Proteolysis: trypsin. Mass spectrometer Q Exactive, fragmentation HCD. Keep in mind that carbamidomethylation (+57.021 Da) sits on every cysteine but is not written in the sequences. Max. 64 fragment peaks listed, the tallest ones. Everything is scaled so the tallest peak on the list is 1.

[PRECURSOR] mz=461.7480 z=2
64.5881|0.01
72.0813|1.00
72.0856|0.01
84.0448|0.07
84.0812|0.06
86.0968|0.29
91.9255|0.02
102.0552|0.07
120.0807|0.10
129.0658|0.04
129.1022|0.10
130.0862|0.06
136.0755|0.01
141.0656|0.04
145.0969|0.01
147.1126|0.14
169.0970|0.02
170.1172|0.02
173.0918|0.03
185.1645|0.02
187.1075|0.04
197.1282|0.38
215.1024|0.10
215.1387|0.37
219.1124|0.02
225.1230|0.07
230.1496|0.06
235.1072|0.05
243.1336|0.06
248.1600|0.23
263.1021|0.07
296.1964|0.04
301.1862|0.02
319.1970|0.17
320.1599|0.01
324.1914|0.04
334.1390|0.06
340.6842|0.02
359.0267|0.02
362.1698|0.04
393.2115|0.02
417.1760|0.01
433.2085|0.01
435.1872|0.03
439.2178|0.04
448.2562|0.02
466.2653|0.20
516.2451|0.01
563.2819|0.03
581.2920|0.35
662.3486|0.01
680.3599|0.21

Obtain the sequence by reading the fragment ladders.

For precursor m/z 461.7480 and charge 2+: neutral mass 921.481 Da.

From the C-terminus, the y series, with water plus one proton (19.018) as its origin:
y1 147.1126: +128.0948 = K
y2 248.1600: +101.0474 = T
y3 319.1970: +71.0370 = A
y4 466.2653: +147.0683 = F
y5 581.2920: +115.0267 = D
y6 680.3599: +99.0679 = V
Step from the last y ion to MH+: 242.13 = a gap, perhaps E + L/I, or K + N

Together the steps give [242.13 Da]VDFATK, with each open stretch written as its mass.

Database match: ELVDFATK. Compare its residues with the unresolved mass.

242.13 = EL (calculated 242.127)
Total: 921.481 Da calculated, 921.481 Da from the precursor.

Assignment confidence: high, 99%
Explained peaks: 72.0813 Imm-V, 84.0448 Imm-E-H2O, 84.0812 Imm-K-NH3, 86.0968 Imm-L/I, 102.0552 a1, 120.0807 Imm-F, 129.1022 y1-H2O, 130.0862 y1-NH3, 145.0969 internal-AT-CO, 147.1126 y1, 173.0918 internal-AT, 187.1075 internal-VD-CO, 215.1024 internal-VD, 215.1387 a2, 219.1124 internal-FA, 225.1230 b2-H2O, 230.1496 y2-H2O, 235.1072 internal-DF-CO, 243.1336 b2, 248.1600 y2, 263.1021 internal-DF, 301.1862 y3-H2O, 319.1970 y3, 320.1599 internal-FAT, 324.1914 b3-H2O, 334.1390 internal-DFA, 340.6842 y6(2+), 362.1698 internal-VDF, 433.2085 internal-VDFA, 435.1872 internal-DFAT, 439.2178 b4-H2O, 448.2562 y4-H2O, 466.2653 y4, 563.2819 y5-H2O, 581.2920 y5, 662.3486 y6-H2O, 680.3599 y6